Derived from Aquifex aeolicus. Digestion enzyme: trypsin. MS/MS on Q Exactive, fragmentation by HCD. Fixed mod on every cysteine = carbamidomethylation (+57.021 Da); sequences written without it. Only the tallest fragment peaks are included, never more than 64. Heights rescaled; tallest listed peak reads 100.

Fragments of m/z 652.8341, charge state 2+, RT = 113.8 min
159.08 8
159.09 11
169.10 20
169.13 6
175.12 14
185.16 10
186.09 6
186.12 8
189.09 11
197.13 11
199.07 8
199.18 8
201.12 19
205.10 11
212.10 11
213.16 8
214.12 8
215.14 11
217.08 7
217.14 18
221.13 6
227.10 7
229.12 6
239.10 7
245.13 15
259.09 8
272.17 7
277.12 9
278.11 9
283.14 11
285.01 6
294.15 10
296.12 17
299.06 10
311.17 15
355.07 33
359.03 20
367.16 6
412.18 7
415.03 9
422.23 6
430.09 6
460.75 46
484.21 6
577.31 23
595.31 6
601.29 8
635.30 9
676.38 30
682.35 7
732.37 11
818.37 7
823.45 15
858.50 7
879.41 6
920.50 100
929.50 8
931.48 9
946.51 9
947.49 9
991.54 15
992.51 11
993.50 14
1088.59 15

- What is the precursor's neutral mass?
  (m/z − 1.00728) × 2 = 1303.654 Da.

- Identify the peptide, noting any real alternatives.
  ESPAPFVTMGLR, 0.99

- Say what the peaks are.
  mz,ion
175.12,y1+
189.09,a2+
199.07,b2-H2O+
217.08,b2+
296.12,b3-H2O+
367.16,b4-H2O+
460.75,y8++
577.31,y5+
676.38,y6+
823.45,y7+
920.50,y8+
991.54,y9+
1088.59,y10+

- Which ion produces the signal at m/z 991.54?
  Peak at m/z 991.54, assigned y9+: the last 9 residues (APFVTMGLR), charge 1+.

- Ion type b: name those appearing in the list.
  b2.

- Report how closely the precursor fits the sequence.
  Theoretical m/z 652.8370; mass error -4.5 ppm.